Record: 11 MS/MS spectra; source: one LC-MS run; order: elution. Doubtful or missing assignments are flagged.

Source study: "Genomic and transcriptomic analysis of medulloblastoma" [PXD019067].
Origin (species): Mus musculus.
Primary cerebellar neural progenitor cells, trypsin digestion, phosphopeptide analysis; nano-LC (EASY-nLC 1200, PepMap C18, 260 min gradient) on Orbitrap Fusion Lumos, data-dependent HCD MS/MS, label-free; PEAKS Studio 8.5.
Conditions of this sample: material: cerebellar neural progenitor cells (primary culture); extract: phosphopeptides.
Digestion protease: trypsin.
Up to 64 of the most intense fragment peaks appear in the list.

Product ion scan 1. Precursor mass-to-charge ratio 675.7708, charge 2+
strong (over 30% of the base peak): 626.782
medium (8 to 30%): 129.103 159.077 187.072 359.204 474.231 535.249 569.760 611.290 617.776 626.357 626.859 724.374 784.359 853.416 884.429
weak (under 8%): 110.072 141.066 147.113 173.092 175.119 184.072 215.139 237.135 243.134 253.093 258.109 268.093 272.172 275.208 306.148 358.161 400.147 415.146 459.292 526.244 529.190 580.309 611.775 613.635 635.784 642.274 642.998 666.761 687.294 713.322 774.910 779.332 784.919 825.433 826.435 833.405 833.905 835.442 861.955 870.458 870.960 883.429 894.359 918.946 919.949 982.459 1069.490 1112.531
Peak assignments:
| m/z | ion |
|---|---|
| 110.072 | H immonium |
| 175.119 | y1+ |
| 184.072 | b3-H3PO4+ |
| 215.139 | internal EL-CO |
| 243.134 | internal EL |
| 253.093 | internal HD |
| 272.172 | y2+ |
| 359.204 | y3+ |
| 400.147 | b5-H3PO4+ |
| 474.231 | y4+ |
| 526.244 | y9-H2O++ |
| 529.190 | b6-H3PO4+ |
| 535.249 | y9++ |
| 569.760 | y10-H3PO4++ |
| 611.290 | y5+ |
| 626.782 | precursor-H3PO4++ |
| 642.274 | b7-H3PO4+ |
| 666.761 | precursor-H2O++ |
| 724.374 | y6+ |
| 779.332 | b8-H3PO4+ |
| 853.416 | y7+ |
| 894.359 | b9-H3PO4+ |
| 982.459 | y8+ |
| 1069.490 | y9+ |
Proposed peptides:
1) GGS(ph)SEELHDSPR - near certain, 98%

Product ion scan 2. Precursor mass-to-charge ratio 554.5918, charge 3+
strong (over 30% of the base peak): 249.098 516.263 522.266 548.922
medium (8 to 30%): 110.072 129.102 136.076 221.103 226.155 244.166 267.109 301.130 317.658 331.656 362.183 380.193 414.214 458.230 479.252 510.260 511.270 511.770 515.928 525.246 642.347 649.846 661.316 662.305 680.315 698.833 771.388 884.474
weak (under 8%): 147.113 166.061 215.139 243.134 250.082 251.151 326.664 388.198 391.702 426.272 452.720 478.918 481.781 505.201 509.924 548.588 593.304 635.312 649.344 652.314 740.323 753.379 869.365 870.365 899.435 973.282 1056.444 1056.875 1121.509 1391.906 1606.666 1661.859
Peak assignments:
| m/z | ion |
|---|---|
| 110.072 | H immonium |
| 129.102 | y1-H2O+ |
| 136.076 | Y immonium |
| 147.113 | y1+ |
| 215.139 | internal LE-CO |
| 226.155 | y2-H2O+ |
| 243.134 | internal LE |
| 244.166 | y2+ |
| 249.098 | b2-H2O+ |
| 251.151 | internal HL |
| 267.109 | b2+ |
| 301.130 | internal YH |
| 331.656 | b5-H2O++ |
| 362.183 | b3-H2O+ |
| 380.193 | b3+ |
| 388.198 | b6-H2O++ |
| 414.214 | internal HLY |
| 426.272 | y4-H3PO4+ |
| 452.720 | b7-H2O++ |
| 511.270 | y9-H3PO4++ |
| 511.770 | y9-H3PO4++ M+1 |
| 525.246 | b4-H2O+ |
| 548.588 | precursor-H2O+++ |
| 642.347 | y6-H3PO4+ |
| 649.344 | y11-H3PO4++ |
| 649.846 | y11-H3PO4++ M+1 |
| 662.305 | b5-H2O+ |
| 680.315 | b5+ |
| 740.323 | y6+ |
| 771.388 | y7-H3PO4+ |
| 869.365 | y7+ |
| 870.365 | y7+ M+1 |
| 884.474 | y8-H3PO4+ |
Proposed peptides:
1) EHLYHLESELS(ph)PK - near certain, 98%

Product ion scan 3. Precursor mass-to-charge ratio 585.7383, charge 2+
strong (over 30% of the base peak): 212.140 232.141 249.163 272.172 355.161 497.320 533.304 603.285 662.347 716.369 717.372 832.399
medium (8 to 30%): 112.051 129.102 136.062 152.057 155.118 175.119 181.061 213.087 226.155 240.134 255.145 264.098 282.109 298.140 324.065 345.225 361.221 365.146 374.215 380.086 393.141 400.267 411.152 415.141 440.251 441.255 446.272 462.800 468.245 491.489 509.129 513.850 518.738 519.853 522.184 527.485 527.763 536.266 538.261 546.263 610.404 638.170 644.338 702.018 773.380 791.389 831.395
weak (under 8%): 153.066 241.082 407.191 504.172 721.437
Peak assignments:
| m/z | ion |
|---|---|
| 175.119 | y1+ |
| 181.061 | b2-H3PO4+ |
| 232.141 | y2+ |
| 282.109 | b3-H3PO4+ |
| 345.225 | y3+ |
| 380.086 | b3+ |
| 411.152 | b4-H3PO4+ |
| 446.272 | y4+ |
| 509.129 | b4+ |
| 533.304 | y5+ |
| 638.170 | b5+ |
| 644.338 | y6-H2O+ |
| 662.347 | y6+ |
| 773.380 | y7-H2O+ |
| 791.389 | y7+ |
Proposed peptides:
1) (pyro)-QS(ph)TEESTIGR - likely, 65%
2) (pyro)-QST(ph)EESTIGR - long shot, 35%

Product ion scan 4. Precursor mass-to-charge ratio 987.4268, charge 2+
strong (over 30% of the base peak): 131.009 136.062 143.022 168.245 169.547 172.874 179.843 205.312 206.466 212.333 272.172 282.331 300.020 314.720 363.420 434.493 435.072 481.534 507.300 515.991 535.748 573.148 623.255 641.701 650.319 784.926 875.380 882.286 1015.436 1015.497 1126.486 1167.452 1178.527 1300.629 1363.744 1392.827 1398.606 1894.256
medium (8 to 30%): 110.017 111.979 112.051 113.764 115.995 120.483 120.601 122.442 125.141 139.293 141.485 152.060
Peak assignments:
| m/z | ion |
|---|---|
| 272.172 | y2+ |
| 623.255 | y5+ |
| 1015.497 | y10-H3PO4+ |
| 1300.629 | y13-H3PO4+ |
| 1398.606 | y13+ |
Proposed peptides:
1) LSGSC(cam)APSTGFASQPSS(ph)PR - toss-up, 55%

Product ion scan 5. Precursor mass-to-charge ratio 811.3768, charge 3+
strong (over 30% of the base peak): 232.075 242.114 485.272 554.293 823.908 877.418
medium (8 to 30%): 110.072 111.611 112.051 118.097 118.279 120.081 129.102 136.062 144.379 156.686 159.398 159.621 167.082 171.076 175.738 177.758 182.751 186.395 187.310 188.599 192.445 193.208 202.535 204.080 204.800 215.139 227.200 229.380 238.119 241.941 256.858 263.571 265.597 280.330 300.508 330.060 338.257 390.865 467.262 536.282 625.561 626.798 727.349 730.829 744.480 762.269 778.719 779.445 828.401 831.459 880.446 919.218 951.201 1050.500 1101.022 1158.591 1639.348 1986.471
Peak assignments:
| m/z | ion |
|---|---|
| 110.072 | H immonium |
| 129.102 | y1-H2O+ |
| 204.080 | a2+ |
| 232.075 | b2+ |
| 242.114 | internal PGS |
| 467.262 | y5-H2O+ |
| 485.272 | y5+ |
| 554.293 | y6-H3PO4+ |
| 727.349 | b7-H2O+ |
| 778.719 | precursor-H3PO4+++ |
| 779.445 | y8-H3PO4+ |
| 823.908 | y16-H3PO4++ |
| 877.418 | y8+ |
| 880.446 | y17-H3PO4++ |
| 1050.500 | y19++ |
| 1101.022 | y20++ |
| 1158.591 | y11+ |
Proposed peptides:
1) AC(cam)TLELGPHQS(ph)PALPKS(ph)PPGSK - very likely, 85%

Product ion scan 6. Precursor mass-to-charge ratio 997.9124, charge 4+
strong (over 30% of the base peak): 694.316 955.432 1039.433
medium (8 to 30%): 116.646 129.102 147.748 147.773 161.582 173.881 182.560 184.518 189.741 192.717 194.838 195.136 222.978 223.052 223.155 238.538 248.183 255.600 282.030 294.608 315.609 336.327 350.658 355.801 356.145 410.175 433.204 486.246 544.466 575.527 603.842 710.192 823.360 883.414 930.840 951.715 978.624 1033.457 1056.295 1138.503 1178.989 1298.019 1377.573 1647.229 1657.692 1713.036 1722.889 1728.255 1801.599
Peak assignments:
| m/z | ion |
|---|---|
| 356.145 | internal EEP |
| 433.204 | y3+ |
| 694.316 | y5+ |
| 823.360 | y6+ |
| 883.414 | b7+ |
| 955.432 | b17++ |
| 1033.457 | b19-H3PO4++ |
| 1039.433 | y8+ |
| 1138.503 | y9+ |
Proposed peptides:
1) LREEEPEESEPAAHSFASS(ph)EADDQEVSEENFEER - long shot, 25%
2) LREEEPEESEPAAHSFAS(ph)SEADDQEVSEENFEER - long shot, 20%
3) LREEEPEES(ph)EPAAHSFASSEADDQEVSEENFEER - long shot, 5%
4) LREEEPEESEPAAHS(ph)FASSEADDQEVSEENFEER - long shot, 5%

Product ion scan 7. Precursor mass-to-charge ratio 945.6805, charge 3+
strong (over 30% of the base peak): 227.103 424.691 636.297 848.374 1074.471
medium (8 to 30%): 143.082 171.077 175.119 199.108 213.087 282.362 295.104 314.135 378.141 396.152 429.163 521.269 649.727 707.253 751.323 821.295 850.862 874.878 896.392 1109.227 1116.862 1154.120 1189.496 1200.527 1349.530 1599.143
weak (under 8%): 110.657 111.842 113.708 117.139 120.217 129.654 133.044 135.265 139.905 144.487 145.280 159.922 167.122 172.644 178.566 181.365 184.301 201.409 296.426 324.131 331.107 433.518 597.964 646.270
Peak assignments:
| m/z | ion |
|---|---|
| 133.044 | C(cam) immonium |
| 175.119 | y1+ |
| 199.108 | internal TP |
| 213.087 | internal DP |
| 227.103 | internal PE |
| 295.104 | b3-H3PO4+ |
| 314.135 | internal PES |
| 396.152 | b4-H3PO4+ |
| 424.691 | y8++ |
| 429.163 | internal PESD |
| 521.269 | y5+ |
| 636.297 | y6+ |
| 707.253 | internal PESDYD |
| 751.323 | y7+ |
| 848.374 | y8+ |
| 1074.471 | y10+ |
| 1189.496 | y11+ |
| 1349.530 | y12+ |
Proposed peptides:
1) (pyro)-QNS(ph)TPESDYDNTAC(cam)DPEPDDTGSTR - long shot, 35%
2) (pyro)-QNST(ph)PESDYDNTAC(cam)DPEPDDTGSTR - long shot, 30%
3) (pyro)-QNSTPESDY(ph)DNTAC(cam)DPEPDDTGSTR - long shot, 15%
4) (pyro)-QNSTPES(ph)DYDNTAC(cam)DPEPDDTGSTR - long shot, 5%

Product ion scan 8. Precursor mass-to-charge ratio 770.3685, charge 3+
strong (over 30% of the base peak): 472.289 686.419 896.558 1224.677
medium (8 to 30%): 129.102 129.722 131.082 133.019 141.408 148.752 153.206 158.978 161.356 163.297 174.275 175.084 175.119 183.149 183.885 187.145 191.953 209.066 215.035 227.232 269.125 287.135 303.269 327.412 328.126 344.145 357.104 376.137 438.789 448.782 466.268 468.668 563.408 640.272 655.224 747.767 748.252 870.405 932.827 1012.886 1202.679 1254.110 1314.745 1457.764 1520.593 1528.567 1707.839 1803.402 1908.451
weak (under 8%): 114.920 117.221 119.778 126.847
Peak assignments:
| m/z | ion |
|---|---|
| 131.082 | a2+ |
| 175.119 | y1+ |
| 269.125 | b3-H2O+ |
| 287.135 | b3+ |
| 448.782 | y8++ |
| 472.289 | y4+ |
| 686.419 | y6+ |
| 896.558 | y8+ |
| 1224.677 | y11+ |
Proposed peptides:
1) SAQASS(ph)SEKEPC(cam)APLTIPSIR - long shot, 35%
2) SAQAS(ph)SSEKEPC(cam)APLTIPSIR - long shot, 25%
3) SAQASSS(ph)EKEPC(cam)APLTIPSIR - long shot, 25%

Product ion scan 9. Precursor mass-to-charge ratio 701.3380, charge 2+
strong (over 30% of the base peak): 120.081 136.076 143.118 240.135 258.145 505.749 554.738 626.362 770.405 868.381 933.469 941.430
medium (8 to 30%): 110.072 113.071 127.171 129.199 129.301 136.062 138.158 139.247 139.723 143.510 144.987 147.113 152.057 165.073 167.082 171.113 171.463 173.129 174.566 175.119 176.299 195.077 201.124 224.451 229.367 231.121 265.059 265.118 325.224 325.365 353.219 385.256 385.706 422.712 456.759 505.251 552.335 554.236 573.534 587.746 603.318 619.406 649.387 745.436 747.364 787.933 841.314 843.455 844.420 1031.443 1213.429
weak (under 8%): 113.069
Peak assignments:
| m/z | ion |
|---|---|
| 136.076 | Y immonium |
| 143.118 | a2+ |
| 147.113 | y1+ |
| 171.113 | b2+ |
| 240.135 | b3-H2O+ |
| 258.145 | b3+ |
| 353.219 | b4-H2O+ |
| 385.706 | y7-H3PO4++ |
| 770.405 | y7-H3PO4+ |
| 868.381 | y7+ |
| 933.469 | y8-H3PO4+ |
| 1031.443 | y8+ |
Proposed peptides:
1) GISIYPETLS(ph)NK - likely, 75%
2) GISIYPET(ph)LSNK - long shot, 15%

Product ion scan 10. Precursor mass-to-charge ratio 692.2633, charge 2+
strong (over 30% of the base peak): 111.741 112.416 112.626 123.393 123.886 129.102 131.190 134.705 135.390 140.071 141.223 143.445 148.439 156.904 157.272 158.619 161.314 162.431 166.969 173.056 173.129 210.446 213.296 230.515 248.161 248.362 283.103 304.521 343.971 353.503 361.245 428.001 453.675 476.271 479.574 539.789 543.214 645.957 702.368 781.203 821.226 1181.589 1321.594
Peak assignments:
| m/z | ion |
|---|---|
| 129.102 | y1-H2O+ |
| 173.129 | a2+ |
| 248.161 | y2+ |
| 361.245 | y3+ |
| 476.271 | y4+ |
| 543.214 | y9-H3PO4++ |
| 702.368 | y6+ |
Proposed peptides:
1) SLM(ox)S(ph)S(ph)PEDLTK - very likely, 90%
2) S(ph)LM(ox)SS(ph)PEDLTK - long shot, 5%

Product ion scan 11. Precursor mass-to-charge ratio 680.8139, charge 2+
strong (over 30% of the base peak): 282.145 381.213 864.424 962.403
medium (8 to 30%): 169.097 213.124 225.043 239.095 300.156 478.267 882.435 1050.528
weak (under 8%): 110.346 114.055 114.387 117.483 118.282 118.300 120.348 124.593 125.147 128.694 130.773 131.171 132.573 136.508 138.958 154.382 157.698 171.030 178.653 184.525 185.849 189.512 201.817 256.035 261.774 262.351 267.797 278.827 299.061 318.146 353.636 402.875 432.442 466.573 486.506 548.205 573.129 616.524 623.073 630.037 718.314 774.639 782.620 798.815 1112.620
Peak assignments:
| m/z | ion |
|---|---|
| 114.055 | b1+ |
| 213.124 | b2+ |
| 282.145 | b3-H2O+ |
| 300.156 | b3+ |
| 318.146 | internal PGY |
| 381.213 | y3+ |
| 478.267 | y4+ |
| 864.424 | y8-H3PO4+ |
| 882.435 | b9-H3PO4+ |
| 962.403 | y8+ |
| 1050.528 | y10-H3PO4+ |
Proposed peptides:
1) (ac)-AVSVPGYS(ph)PSFK - near certain, 98%